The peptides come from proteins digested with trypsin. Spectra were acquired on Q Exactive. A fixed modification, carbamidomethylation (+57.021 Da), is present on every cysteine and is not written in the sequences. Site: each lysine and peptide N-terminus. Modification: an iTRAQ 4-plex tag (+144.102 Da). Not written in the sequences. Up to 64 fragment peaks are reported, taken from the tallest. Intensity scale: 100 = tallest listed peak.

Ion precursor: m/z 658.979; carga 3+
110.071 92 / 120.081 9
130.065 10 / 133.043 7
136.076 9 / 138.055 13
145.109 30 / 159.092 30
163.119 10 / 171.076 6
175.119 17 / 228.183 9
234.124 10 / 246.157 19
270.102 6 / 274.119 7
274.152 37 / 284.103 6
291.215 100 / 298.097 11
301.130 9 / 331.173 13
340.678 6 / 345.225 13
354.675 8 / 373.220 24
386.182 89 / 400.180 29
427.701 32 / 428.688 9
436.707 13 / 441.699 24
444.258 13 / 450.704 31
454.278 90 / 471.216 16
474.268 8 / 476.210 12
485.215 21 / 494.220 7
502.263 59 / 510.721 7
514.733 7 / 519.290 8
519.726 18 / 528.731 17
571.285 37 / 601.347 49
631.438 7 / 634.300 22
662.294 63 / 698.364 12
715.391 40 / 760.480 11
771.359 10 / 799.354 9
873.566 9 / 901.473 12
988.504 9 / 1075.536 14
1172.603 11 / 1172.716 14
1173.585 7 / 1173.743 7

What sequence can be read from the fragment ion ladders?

The precursor, m/z 658.979 with charge state 3+, has neutral mass 1973.915 Da.

Starting from water plus a proton (19.018), the y series reads from the C-terminus:
y1 291.215: +272.197 = K(+144.10)
y2 454.278: +163.063 = Y
y3 601.347: +147.069 = F
y4 715.391: +114.044 = N
y5 901.473: +186.082 = W
y6 988.504: +87.031 = S
y7 1075.536: +87.032 = S
The whole peptide (MH+) lies 899.39 above the last y ion, matching a stretch of undetermined residues

b series (read from the N-terminus; start 1.007, a proton):
b1 274.152: +273.145 = E with the terminal +144.10
b2 373.220: +99.068 = V
b3 502.263: +129.043 = E
b4 662.294: +160.031 = C(+57.02)
b5 799.354: +137.060 = H

Given the precursor mass, the b ion at 799.354 and the y ion at 1075.536 break bonds that are 101.04 apart: T

The matching sequence is EVECHTSSWNFYK, which has a calculated mass of 1973.919 Da.

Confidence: confident
Explained peaks:
* 110.07 = Imm-H
* 120.08 = Imm-F
* 133.04 = Imm-C(cam)
* 136.08 = Imm-Y
* 145.11 = whole tag
* 159.09 = Imm-W
* 246.16 = a1
* 270.10 = internal CH-CO
* 274.12 = internal SW
* 274.15 = b1
* 291.22 = y1
* 298.10 = internal CH
* 301.13 = internal WN
* 345.23 = a2
* 373.22 = b2
* 400.18 = b5(2+)
* 441.70 = b6-H2O(2+)
* 450.70 = b6(2+)
* 454.28 = y2
* 474.27 = a3
* 485.22 = b7-H2O(2+)
* 494.22 = b7(2+)
* 502.26 = b3
* 528.73 = b8-H2O(2+)
* 601.35 = y3
* 634.30 = a4
* 662.29 = b4
* 698.36 = y4-NH3
* 715.39 = y4
* 771.36 = a5
* 799.35 = b5
* 901.47 = y5
* 988.50 = y6
* 1075.54 = y7